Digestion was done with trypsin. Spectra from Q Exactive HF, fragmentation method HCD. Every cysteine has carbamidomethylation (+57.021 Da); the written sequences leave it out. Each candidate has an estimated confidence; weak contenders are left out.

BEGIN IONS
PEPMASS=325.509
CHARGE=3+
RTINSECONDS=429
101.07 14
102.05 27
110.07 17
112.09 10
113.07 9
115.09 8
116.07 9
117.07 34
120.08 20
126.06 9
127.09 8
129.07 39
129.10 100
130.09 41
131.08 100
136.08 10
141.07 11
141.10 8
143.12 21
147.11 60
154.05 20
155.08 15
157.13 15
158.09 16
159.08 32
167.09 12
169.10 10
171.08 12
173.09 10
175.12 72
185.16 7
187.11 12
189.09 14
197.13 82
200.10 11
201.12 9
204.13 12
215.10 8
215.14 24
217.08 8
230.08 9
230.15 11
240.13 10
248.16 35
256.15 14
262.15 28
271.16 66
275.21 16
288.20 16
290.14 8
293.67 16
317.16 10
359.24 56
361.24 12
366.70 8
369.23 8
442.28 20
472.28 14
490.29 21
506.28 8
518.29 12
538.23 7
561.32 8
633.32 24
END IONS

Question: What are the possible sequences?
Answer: EIVDNEKK - 99%

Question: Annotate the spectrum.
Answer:
| m/z | ion |
|---|---|
| 102.05 | a1 |
| 129.10 | y1-18 |
| 130.09 | y1-17 |
| 147.11 | y1 |
| 215.14 | a2 |
| 275.21 | y2 |
| 317.16 | y5^2 |
| 366.70 | y6^2 |
| 518.29 | y4 |
| 633.32 | y5 |

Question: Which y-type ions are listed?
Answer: y1, y2, y4, y5 and y6.